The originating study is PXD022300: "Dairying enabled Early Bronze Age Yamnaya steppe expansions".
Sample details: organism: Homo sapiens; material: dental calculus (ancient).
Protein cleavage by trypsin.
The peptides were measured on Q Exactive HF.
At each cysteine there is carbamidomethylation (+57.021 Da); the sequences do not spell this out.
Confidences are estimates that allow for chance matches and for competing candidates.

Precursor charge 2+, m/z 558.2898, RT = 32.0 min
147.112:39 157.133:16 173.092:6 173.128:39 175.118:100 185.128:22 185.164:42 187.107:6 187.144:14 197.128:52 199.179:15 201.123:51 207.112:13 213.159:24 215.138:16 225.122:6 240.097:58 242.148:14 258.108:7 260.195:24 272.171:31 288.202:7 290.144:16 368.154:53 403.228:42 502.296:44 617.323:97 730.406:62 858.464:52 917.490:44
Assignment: EQQLDVIN(+0.98)R
Confidence in the match: low
Could also be: EQQLDVLN(+0.98)R (low)
Precursor neutral mass: 1114.565 Da
Labelled peaks under the best match:
147.112 39 ?
157.133 16 ?
173.092 6 ?
173.128 39 ?
175.118 100 y1
185.128 22 ?
185.164 42 int. VI-CO
187.107 6 ?
187.144 14 ?
197.128 52 ?
199.179 15 ?
201.123 51 ?
207.112 13 ?
213.159 24 int. VI
215.138 16 ?
225.122 6 ?
240.097 58 b2-H2O
242.148 14 int. QL
258.108 7 b2
260.195 24 ?
272.171 31 ?
288.202 7 ?
290.144 16 y2
368.154 53 b3-H2O
403.228 42 y3
502.296 44 y4
617.323 97 y5
730.406 62 y6
858.464 52 y7
917.490 44 ?